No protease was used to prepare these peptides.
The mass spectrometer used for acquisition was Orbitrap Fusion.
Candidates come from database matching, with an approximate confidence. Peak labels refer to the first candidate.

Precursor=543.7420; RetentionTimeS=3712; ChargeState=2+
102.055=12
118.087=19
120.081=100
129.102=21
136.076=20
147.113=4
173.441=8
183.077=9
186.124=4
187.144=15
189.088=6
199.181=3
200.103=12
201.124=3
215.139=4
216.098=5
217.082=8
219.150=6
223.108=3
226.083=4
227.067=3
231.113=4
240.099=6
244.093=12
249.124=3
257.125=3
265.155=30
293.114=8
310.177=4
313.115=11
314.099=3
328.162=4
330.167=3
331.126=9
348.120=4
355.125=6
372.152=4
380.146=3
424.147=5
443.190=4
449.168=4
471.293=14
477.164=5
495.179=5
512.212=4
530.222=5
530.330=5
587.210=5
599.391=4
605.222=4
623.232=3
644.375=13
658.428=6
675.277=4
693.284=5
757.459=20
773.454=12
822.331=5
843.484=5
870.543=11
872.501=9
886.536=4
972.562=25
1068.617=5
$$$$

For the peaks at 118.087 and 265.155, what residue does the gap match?
The observed gap, 147.068, agrees with the residue mass of phenylalanine (F), 147.068.

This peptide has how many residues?
Its length is 9 residues.

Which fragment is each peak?
120.081 imm F, 265.155 y2, 136.076 imm Y, 118.087 y1, 102.055 imm E, 200.103 b2, 313.115 int. QDS-18, 183.077 b2-17, 331.126 int. QDS, 530.222 b5, 693.284 b6, 822.331 b7, 443.190 b4, 512.212 b5-18, 328.162 b3, 675.277 b6-18, 372.152 int. QQD, 380.146 int. SYE

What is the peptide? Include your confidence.
AQQDSYEFV
How sure: 99%

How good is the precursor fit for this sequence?
+2.7 ppm, based on a calculated m/z of 543.7406.